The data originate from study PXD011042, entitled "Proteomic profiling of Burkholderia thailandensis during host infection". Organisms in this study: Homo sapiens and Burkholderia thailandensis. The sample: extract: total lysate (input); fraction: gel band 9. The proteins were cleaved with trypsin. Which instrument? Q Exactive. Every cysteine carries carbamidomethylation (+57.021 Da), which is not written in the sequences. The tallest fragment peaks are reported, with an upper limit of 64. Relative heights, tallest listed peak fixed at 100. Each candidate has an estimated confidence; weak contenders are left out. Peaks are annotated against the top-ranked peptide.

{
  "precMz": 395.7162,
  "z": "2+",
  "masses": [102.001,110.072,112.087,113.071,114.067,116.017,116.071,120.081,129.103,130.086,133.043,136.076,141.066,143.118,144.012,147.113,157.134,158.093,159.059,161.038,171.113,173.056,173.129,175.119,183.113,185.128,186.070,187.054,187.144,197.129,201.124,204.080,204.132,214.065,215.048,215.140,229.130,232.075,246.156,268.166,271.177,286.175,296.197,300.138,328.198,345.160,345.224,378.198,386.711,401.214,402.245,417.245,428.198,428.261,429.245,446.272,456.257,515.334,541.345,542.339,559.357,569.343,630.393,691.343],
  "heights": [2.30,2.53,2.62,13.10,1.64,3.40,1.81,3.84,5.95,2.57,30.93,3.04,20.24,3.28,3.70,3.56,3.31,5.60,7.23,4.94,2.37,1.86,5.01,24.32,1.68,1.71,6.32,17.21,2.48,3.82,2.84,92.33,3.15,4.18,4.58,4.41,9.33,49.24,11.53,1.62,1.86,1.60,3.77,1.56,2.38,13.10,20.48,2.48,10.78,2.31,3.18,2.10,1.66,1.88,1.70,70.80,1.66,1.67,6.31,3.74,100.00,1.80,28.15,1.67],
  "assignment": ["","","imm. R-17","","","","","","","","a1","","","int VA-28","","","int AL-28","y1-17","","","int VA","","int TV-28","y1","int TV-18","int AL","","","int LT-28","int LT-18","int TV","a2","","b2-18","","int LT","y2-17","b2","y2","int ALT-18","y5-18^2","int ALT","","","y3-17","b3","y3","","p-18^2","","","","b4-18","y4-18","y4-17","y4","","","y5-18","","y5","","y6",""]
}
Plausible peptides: {"CALTVAR": 0.99}
Elemental formula: C32H59N11O10S
Mass error: +1.4 ppm
Cleavages seen: 6 of 6
From protein: Uncharacterized protein (C7S16_5403, A0AAW9CQA7)
Protein's organism: Burkholderia thailandensis